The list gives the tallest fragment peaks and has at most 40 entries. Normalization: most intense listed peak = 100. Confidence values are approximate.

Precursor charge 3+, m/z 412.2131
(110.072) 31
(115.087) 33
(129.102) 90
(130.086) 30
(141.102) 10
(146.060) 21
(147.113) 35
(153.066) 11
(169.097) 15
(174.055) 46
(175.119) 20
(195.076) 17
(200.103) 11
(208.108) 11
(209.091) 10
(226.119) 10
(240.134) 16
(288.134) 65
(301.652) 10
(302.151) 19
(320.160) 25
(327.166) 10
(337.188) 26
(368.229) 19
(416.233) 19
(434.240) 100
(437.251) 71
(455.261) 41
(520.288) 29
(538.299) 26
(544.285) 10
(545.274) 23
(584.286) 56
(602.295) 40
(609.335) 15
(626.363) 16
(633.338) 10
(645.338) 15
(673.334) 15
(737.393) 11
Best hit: KPAASM[Oxidation]AQPW[Trp->Kynurenin]K
Assignment confidence: 90%
Molecular formula: C54H87N15O16S
Calculated mass: 1233.6176 Da
Cleavages seen: 7 of 10
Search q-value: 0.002
Peaks accounted for:
(110.072) 31 = none
(115.087) 33 = none
(129.102) 90 = y1-H2O
(130.086) 30 = y1-NH3
(141.102) 10 = none
(146.060) 21 = none
(147.113) 35 = y1
(153.066) 11 = none
(169.097) 15 = y2(2+)
(174.055) 46 = none
(175.119) 20 = none
(195.076) 17 = none
(200.103) 11 = internal AQ
(208.108) 11 = none
(209.091) 10 = none
(226.119) 10 = internal QP
(240.134) 16 = internal PAA
(288.134) 65 = internal PW[Trp->Kynurenin]
(301.652) 10 = b6(2+)
(302.151) 19 = none
(320.160) 25 = y2-NH3
(327.166) 10 = internal PAAS
(337.188) 26 = y2
(368.229) 19 = b4
(416.233) 19 = y3-H2O
(434.240) 100 = y3
(437.251) 71 = b5-H2O
(455.261) 41 = b5
(520.288) 29 = none
(538.299) 26 = b6-CH4SO
(544.285) 10 = y4-H2O
(545.274) 23 = y4-NH3
(584.286) 56 = b6-H2O
(602.295) 40 = b6
(609.335) 15 = b7-CH4SO
(626.363) 16 = none
(633.338) 10 = y5
(645.338) 15 = a7
(673.334) 15 = b7
(737.393) 11 = b8-CH4SO

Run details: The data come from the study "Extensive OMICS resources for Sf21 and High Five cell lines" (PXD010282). Species listed for the study: Spodoptera frugiperda and Trichoplusia ni. Conditions of this sample: strain: Sf21; material: cells; extract: tryptic peptides, high pH reversed-phase prefractionated; method: MaxQuant Andromeda peak list, HCD FTMS. The digestion used trypsin. Fragments with a clear isotope pattern were recalculated as singly charged ions.